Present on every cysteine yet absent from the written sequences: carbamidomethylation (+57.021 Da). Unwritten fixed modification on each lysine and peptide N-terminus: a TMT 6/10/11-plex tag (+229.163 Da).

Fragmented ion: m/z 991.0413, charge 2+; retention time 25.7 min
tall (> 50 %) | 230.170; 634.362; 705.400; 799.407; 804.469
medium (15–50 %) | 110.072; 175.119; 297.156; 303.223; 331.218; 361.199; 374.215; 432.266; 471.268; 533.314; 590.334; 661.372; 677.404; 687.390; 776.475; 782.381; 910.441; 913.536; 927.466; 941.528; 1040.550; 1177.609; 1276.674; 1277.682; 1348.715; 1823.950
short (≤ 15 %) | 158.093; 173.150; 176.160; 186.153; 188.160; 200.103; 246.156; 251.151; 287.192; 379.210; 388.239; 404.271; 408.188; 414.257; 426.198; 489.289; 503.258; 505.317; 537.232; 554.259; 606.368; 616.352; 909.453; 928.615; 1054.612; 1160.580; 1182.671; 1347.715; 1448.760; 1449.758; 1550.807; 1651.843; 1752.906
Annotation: b5 (705.400), b6 (804.469), tag ion (230.170), y7 (799.407), b4 (634.362), immonium H (110.072), y10 (1177.609), b7 (941.528), y1 (175.119), b1 (331.218), y9 (1040.550), b3 (533.314), y8 (927.466), b2 (432.266), y3 (374.215), a5 (677.404), internal QPA (297.156), a1 (303.223), y11 isotope (1277.682), b5-H2O (687.390), y11 (1276.674), y8-NH3 (910.441), y7-NH3 (782.381), y12 isotope (1348.715), a7 (913.536), a6 (776.475), y12 (1347.715), b4-H2O (616.352), a4 (606.368), internal PAQE (426.198), b8 (1054.612), internal AQ (200.103), internal HI (251.151), y1-NH3 (158.093), y13 isotope (1449.758), a3 (505.317), internal PAQEQ (554.259), internal HIQ (379.210), y13 (1448.760), b9 (1182.671), b2-H2O (414.257), a2 (404.271), y2 (246.156), y4 (503.258), y10-NH3 (1160.580), y8-H2O (909.453)
Match: TTTTAVHIQPAQEQAR
Confidence in the match: confident
Mods: only the fixed ones | Molecular formula: C81[13C]4H142N25[15N]O28 | Theoretical neutral mass: 1980.0591 Da | Backbone bonds with an ion: 13 of 15 | Taxon: Mus musculus | Measured neutral mass: 1980.068 Da | Residues whose order the peaks leave open: P10-Q12

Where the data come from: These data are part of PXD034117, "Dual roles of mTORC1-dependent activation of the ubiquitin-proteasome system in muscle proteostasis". The sample analysed here came from Mus musculus. Sample conditions: material: skeletal muscle. Enzyme: trypsin. Spectrometer: Q Exactive HF.